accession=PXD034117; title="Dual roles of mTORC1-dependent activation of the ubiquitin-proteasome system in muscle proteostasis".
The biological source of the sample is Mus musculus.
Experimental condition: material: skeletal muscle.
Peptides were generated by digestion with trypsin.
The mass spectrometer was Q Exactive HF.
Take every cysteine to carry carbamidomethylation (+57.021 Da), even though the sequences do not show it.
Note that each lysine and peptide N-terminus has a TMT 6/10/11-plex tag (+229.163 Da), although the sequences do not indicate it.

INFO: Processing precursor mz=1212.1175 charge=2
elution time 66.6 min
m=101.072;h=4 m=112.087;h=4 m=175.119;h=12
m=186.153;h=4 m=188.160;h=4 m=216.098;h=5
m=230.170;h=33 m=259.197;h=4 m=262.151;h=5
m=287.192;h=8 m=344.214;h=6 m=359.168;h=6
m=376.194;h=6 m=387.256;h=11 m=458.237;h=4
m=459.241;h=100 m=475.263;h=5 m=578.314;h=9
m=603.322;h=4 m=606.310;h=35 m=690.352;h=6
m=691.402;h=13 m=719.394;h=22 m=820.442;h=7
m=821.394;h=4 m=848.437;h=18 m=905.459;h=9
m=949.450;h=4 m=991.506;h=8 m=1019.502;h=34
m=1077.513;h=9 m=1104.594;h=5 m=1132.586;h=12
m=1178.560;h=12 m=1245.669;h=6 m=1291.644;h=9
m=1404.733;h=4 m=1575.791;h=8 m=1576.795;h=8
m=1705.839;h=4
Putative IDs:
1. GGDFLEGNIITGAQMSQVNSR, very strong, 99%
Modifications: only the fixed ones
Elemental formula: C99[13C]4H168N29[15N]O35S
Monoisotopic mass: 2422.2114 Da
Error: +3.7 ppm
Explained intensity: 95%
Bonds covered: 19 of 20
Measured neutral mass: 2422.220 Da
Ions assigned: 175.119 is y1+ +R, 262.151 is y2+ +S, 376.194 is y3+ +N, 475.263 is y4+ +V, 603.322 is y5+ +Q, 690.352 is y6+ +S, 821.394 is y7+ +M, 949.450 is y8+ +Q, 1077.513 is y10+ +GA, 1178.560 is y11+ +T, 1291.644 is y12+ +I, 1404.733 is y13+ +I, 1575.791 is y15+ +GN, 287.192 is b1+ +G, 344.214 is b2+ +G, 459.241 is b3+ +D, 606.310 is b4+ +F, 719.394 is b5+ +L, 848.437 is b6+ +E, 905.459 is b7+ +G, 1019.502 is b8+ +N, 1132.586 is b9+ +I, 1245.669 is b10+ +I, 359.168 is y3-NH3+, 458.237 is y4-NH3+, 259.197 is a1+, 578.314 is a4+, 691.402 is a5+, 820.442 is a6+, 991.506 is a8+, 1104.594 is a9+, 216.098 is SQ internal, 101.072 is Imm-Q, 112.087 is Imm-R-NH3, 230.170 is cleaved tag, 1576.795 is y15+ isotope